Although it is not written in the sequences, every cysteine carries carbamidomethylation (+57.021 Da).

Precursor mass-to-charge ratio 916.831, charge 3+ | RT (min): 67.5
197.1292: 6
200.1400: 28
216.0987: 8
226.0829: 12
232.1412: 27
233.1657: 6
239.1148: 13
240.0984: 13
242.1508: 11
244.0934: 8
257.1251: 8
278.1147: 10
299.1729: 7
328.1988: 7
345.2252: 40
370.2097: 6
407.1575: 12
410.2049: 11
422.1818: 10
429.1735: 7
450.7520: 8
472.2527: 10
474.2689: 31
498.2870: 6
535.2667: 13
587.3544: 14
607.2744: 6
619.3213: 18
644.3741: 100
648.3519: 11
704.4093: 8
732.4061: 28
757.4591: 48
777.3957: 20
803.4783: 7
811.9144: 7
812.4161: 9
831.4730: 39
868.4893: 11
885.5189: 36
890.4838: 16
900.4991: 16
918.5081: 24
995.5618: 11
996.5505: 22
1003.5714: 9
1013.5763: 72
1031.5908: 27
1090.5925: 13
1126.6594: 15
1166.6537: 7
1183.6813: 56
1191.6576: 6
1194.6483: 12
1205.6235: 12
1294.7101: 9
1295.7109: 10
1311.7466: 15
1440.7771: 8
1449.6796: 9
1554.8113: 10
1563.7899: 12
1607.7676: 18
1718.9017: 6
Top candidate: KGSQAFLVSIYNEQGIQQIGLELGR
Match probability: 99%
Elemental formula: C122H198N34O38; Bonds covered: 19 of 24; Protein: Collagen alpha-1(V) chain (COL5A1, P20908); Protein positions: 110-134; Measured neutral mass: 2747.471 Da; Stretches of unproven order: K1-A5, G24-R25
Annotated peaks:
197.1292: 6 = none
200.1400: 28 = none
216.0987: 8 = int SQ
226.0829: 12 = int NE-H2O
232.1412: 27 = y2
233.1657: 6 = none
239.1148: 13 = none
240.0984: 13 = none
242.1508: 11 = int IQ
244.0934: 8 = int NE
257.1251: 8 = int QQ
278.1147: 10 = int YN
299.1729: 7 = int QGI
328.1988: 7 = y3-NH3
345.2252: 40 = y3
370.2097: 6 = int IQQ
407.1575: 12 = int YNE
410.2049: 11 = none
422.1818: 10 = none
429.1735: 7 = int NEQG
450.7520: 8 = b9-H2O(2+)
472.2527: 10 = b5
474.2689: 31 = y4
498.2870: 6 = y9-H2O(2+)
535.2667: 13 = none
587.3544: 14 = y5
607.2744: 6 = none
619.3213: 18 = b6
644.3741: 100 = y6
648.3519: 11 = none
704.4093: 8 = a7
732.4061: 28 = b7
757.4591: 48 = y7
777.3957: 20 = none
803.4783: 7 = a8
811.9144: 7 = b15(2+)
812.4161: 9 = b15(2+)+i
831.4730: 39 = b8
868.4893: 11 = y8-NH3
885.5189: 36 = y8
890.4838: 16 = none
900.4991: 16 = b9-H2O
918.5081: 24 = b9
995.5618: 11 = y9-H2O
996.5505: 22 = y9-NH3
1003.5714: 9 = none
1013.5763: 72 = y9
1031.5908: 27 = b10
1090.5925: 13 = none
1126.6594: 15 = y10
1166.6537: 7 = y11-NH3
1183.6813: 56 = y11
1191.6576: 6 = none
1194.6483: 12 = b11
1205.6235: 12 = none
1294.7101: 9 = y12-NH3
1295.7109: 10 = y12-NH3+i
1311.7466: 15 = y12
1440.7771: 8 = y13
1449.6796: 9 = none
1554.8113: 10 = none
1563.7899: 12 = none
1607.7676: 18 = none
1718.9017: 6 = none

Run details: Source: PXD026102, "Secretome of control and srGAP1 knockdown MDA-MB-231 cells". Organism of origin: Homo sapiens. Conditions of this sample: strain: MDA-MB-231; material: conditioned medium (secretome); health: breast cancer; time: 48 h conditioning. Enzyme: trypsin. Recorded on Q Exactive HF.